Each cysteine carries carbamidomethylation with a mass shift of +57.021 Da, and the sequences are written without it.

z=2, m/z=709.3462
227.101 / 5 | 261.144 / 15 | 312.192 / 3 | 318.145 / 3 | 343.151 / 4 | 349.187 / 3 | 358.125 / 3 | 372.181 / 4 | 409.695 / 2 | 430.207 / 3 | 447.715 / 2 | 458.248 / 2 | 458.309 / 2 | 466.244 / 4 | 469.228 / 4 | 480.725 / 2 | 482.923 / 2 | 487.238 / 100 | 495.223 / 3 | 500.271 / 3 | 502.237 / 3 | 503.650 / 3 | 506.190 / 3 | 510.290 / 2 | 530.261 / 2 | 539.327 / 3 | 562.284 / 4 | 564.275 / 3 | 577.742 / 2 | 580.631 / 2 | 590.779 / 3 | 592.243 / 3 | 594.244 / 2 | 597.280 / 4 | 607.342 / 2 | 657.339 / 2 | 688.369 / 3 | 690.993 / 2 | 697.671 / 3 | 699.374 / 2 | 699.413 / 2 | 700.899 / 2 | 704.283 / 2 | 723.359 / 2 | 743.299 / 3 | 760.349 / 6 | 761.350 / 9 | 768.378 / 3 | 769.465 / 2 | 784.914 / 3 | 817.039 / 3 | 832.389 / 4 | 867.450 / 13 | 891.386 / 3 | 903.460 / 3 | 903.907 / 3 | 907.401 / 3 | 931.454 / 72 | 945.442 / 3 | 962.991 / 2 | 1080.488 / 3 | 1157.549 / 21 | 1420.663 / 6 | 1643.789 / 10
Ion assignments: 261.144 [y(2) +IE] | 487.238 [y(4) +PE] | 657.339 [y(6) +AV] | 761.350 [b(7)] | 832.389 [b(8) +A] | 931.454 [b(9) +V] | 1157.549 [b(11) +PE] | 372.181 [y(3)-H2O] | 469.228 [y(4)-H2O] | 867.450 [b(9)-CH4SO] | 903.460 [a(9)] | 227.101 [internal PE]
Leading candidate: VKGDM(ox)DVAVPEIE
Certainty: likely
Observed mass: 1416.678 Da

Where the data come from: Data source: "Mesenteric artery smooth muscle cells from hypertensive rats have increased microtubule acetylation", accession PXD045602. The sample analysed here came from Rattus norvegicus. Sample conditions: material: mesenteric artery; extract: anti-acetylated tubulin immunoprecipitation, trypsin and Glu-C digest. Proteins were cut into peptides with trypsin. Spectra were acquired on timsTOF Pro. Charge deconvolution was applied to those fragments whose charge was readable.